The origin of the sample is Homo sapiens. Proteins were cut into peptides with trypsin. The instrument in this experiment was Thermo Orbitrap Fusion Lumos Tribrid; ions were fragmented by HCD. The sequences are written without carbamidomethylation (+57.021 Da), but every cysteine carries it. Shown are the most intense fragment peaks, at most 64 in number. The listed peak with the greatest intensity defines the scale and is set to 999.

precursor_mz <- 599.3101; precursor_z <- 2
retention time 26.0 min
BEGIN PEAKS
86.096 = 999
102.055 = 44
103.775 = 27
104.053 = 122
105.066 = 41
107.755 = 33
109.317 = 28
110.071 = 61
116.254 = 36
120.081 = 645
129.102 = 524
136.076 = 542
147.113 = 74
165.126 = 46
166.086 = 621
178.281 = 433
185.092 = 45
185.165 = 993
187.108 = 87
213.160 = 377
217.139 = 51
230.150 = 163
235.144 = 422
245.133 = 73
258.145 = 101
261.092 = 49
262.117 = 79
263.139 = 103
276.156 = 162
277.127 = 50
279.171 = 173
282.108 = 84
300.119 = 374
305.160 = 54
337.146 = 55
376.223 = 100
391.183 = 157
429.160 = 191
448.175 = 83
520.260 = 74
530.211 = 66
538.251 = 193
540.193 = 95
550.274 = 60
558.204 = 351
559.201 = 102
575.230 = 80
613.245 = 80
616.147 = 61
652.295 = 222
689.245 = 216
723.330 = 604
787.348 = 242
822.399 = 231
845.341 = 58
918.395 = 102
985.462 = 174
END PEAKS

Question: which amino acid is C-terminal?
That is lysine (K).

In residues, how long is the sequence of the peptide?
10 residues long.

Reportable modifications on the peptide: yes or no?
No.

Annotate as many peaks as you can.
y1 +K (147.113), y2 +E (276.156), y3 +D (391.183), y4 +F (538.251), y5 +N (652.295), y6 +A (723.330), y7 +V (822.399), y8 +Y (985.462), b2 +LV (213.160), b3 +Y (376.223), y1-H2O (129.102), y2-H2O (258.145), a2 (185.165), VY-CO internal (235.144), NF internal (262.117), VY internal (263.139), imm(L/I) (86.096), imm(E) (102.055), imm(F) (120.081), imm(Y) (136.076)

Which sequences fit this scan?
LVYVANFDEK [firm, 99%]

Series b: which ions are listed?
b2 and b3.

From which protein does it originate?
Rab GDP dissociation inhibitor beta (GDI2, P50395), residues 144 to 153.